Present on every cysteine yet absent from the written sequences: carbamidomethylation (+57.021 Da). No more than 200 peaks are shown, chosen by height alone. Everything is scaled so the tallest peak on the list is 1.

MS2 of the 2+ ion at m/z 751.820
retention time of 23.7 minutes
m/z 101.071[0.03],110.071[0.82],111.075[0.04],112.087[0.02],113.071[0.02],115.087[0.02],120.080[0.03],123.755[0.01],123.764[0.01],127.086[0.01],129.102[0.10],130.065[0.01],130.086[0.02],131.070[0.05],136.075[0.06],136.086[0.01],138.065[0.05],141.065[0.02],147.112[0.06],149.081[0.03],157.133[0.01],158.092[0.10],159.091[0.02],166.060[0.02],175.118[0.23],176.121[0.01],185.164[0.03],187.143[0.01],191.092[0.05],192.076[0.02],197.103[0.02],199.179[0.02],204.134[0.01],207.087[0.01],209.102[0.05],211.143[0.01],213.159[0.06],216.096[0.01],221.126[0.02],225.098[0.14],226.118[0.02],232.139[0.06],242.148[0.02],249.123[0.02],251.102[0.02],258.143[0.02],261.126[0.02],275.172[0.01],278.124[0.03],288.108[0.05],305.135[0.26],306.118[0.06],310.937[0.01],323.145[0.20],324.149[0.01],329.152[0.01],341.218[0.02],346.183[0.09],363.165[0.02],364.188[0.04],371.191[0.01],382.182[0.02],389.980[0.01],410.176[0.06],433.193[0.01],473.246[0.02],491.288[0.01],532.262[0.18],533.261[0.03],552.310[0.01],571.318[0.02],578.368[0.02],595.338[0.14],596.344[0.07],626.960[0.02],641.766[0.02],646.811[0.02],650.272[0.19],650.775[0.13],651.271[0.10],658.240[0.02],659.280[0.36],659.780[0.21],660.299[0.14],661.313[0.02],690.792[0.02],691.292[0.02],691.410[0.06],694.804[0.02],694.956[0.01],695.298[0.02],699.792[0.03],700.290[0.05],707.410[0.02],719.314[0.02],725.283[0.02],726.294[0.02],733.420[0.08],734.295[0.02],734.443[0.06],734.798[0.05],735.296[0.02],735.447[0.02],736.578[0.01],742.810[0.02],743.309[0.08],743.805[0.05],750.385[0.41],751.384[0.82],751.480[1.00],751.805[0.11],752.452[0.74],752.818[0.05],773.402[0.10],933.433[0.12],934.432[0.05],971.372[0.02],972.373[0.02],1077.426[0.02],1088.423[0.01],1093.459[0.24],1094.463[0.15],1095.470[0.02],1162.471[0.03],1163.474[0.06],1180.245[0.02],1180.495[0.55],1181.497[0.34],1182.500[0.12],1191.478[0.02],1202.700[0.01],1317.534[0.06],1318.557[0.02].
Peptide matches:
1. NAHSCCLQWNGR, firm
Mods: only the fixed ones | Formula: C60H91N23O19S2 | Matched intensity: 50% | Cleavages seen: 10 of 11 | Taxon: Homo sapiens | Measured neutral mass: 1501.625 Da
Peak identities: y1 = 175.12 | y2 = 232.14 | y3 = 346.18 | y4 = 532.26 | y6 = 773.40 | y7 = 933.43 | y8 = 1093.46 | y9 = 1180.50 | y10²⁺ = 659.28 | y11²⁺ = 694.80 | b3 = 323.15 | b4 = 410.18 | b8 = 971.37 | y3-NH3 = 329.15 | y9-NH3 = 1163.47 | y10-H2O²⁺ = 650.27 | b3-H2O = 305.14 | b3-NH3 = 306.12 | a2 = 158.09 | a4 = 382.18 | parent-H2O²⁺ = 742.81 | parent-NH3²⁺ = 743.31 | internal-HS-CO = 197.10 | internal-HS-H2O = 207.09 | internal-AH = 209.10 | internal-HS = 225.10 | internal-LQ = 242.15 | Imm-Q = 101.07 | Imm-H = 110.07 | Imm-R-NH3 = 112.09 | Imm-W = 159.09 | Imm-H 13C = 111.08 | y1 13C = 176.12 | b3 13C = 324.15 | y4 13C = 533.26 | y10-H2O²⁺ 13C = 650.78 | y10-H2O²⁺ 13C2 = 651.27 | y10²⁺ 13C = 659.78 | parent-NH3²⁺ 13C = 743.81 | y7 13C = 934.43 | b8 13C = 972.37 | y8 13C = 1094.46 | y8 13C2 = 1095.47 | y9 13C = 1181.50 | y9 13C2 = 1182.50

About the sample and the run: Organism: Homo sapiens. The sample: run type: fraction series; strain: HCCLM3; material: cells; health: hepatocellular carcinoma; method: Q Exactive, data-dependent LC-MS/MS. MS/MS fragmentation: HCD.